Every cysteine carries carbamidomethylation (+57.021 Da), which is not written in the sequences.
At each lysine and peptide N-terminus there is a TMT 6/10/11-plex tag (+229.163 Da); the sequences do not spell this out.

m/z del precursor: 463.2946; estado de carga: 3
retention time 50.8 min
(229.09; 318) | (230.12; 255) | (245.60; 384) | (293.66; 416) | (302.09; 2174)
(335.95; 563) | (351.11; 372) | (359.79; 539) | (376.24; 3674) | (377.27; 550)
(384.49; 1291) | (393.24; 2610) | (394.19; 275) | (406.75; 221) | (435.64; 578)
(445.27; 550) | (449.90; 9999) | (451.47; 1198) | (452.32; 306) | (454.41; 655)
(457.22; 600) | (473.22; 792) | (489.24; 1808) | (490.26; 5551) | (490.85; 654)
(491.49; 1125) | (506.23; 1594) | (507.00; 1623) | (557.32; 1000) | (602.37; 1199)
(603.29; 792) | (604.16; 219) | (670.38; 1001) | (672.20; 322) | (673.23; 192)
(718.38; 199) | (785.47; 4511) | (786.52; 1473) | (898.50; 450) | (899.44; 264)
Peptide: DVLLDINK, near certain, 99%
PTMs: only the fixed ones
Formula: C57[13C]8H112N12[15N]2O18
Calculated mass: 1386.8488 Da
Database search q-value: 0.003
Taxon: Escherichia coli
Observed mass: 1386.862 Da
Order not shown by the fragments: D1-L3
Fragment matches: 245.60 -> y2^2+ | 302.09 -> y3^2+ | 359.79 -> y4^2+ | 376.24 -> y1 | 377.27 -> y1 isotope | 393.24 -> b5^2+ | 449.90 -> b6^2+ | 490.26 -> y2 | 507.00 -> b7^2+ | 557.32 -> b3 | 670.38 -> b4 | 718.38 -> y4 | 785.47 -> b5 | 786.52 -> b5 isotope | 898.50 -> b6 | 899.44 -> b6 isotope

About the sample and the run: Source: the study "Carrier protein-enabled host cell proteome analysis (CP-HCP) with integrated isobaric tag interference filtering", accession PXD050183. Organism: Escherichia coli. Experimental condition: strain: DH5-alpha; material: cell lysate digest; medium: LB broth. The peptides result from digestion with trypsin. MS/MS on Orbitrap Fusion, fragmentation by CID. Fragment m/z values are accurate only to about 0.5.